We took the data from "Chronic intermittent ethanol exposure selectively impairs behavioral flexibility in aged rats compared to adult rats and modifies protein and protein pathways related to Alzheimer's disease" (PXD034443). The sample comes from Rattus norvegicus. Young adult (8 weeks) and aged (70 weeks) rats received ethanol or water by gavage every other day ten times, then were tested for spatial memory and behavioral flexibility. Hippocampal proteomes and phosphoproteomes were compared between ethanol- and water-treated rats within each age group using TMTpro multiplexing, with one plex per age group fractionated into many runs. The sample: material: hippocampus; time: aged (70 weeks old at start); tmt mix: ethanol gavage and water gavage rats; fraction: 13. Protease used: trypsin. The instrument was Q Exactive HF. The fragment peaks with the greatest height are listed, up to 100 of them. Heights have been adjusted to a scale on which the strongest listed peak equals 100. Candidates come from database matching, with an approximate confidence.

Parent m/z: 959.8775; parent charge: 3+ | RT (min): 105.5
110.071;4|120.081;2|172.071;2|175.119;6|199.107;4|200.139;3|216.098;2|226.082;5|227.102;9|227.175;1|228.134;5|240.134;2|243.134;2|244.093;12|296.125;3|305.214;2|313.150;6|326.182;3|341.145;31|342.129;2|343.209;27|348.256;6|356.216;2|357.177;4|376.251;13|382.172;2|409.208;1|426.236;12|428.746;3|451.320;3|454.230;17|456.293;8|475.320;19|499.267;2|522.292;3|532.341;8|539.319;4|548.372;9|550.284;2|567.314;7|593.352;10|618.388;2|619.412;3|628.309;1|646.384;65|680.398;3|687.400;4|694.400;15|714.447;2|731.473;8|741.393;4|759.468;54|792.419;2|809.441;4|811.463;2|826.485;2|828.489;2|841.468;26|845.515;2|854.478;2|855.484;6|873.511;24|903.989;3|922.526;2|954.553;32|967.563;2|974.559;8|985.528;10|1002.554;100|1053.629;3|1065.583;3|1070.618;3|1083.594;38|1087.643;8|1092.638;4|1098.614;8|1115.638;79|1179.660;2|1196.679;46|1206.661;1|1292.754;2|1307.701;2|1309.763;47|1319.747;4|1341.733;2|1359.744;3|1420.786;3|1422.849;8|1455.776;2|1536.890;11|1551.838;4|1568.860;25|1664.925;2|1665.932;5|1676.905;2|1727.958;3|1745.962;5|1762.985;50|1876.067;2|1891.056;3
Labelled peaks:
immonium H	110.07
immonium F	120.08
int GN	172.07
y(1)	175.12
int PE-CO	199.11
int NI-CO	200.14
int NE-CO	216.10
int NE-H2O	226.08
int PE	227.10
int IL	227.18
int NI	228.13
int EL	243.13
int NE	244.09
tag ion	305.21
y(3)-NH3	326.18
int PEN	341.15
y(3)	343.21
a(1)	348.26
int LLE	356.22
int INE	357.18
b(1)	376.25
int NELP	454.23
y(4)	456.29
b(2)	475.32
int LFTH	499.27
b(3)	532.34
int PENIL	567.31
y(5)	593.35
a(4)	618.39
b(4)	646.38
int PENILL	680.40
y(6)	694.40
a(5)	731.47
b(5)	759.47
y(7)	841.47
a(6)	845.52
b(6)	873.51
y(8)	954.55
a(7)	974.56
b(7)-NH3	985.53
b(7)	1002.55
y(9)-H2O	1065.58
y(9)	1083.59
a(8)	1087.64
b(8)-NH3	1098.61
b(8)	1115.64
y(10)-NH3	1179.66
y(10)	1196.68
y(11)	1309.76
b(10)	1341.73
y(12)	1422.85
b(11)	1455.78
y(13)	1536.89
b(12)-NH3	1551.84
b(12)	1568.86
b(13)-NH3	1664.93
y(14)	1665.93
y(15)-NH3	1745.96
y(15)	1762.99
y(16)	1876.07
Suggested sequence: [TMTpro]-AVGNINELPENILLELFTHIPAR
Match probability: 0.99
Mods: a TMTpro tag on the N-terminus
Formula: C125[13C]7H214N32[15N]2O37
Monoisotopic mass: 2876.6085 Da
Precursor error: +0.8 ppm
Neutral mass: 2876.611 Da
Stretches of unproven order: P21-A22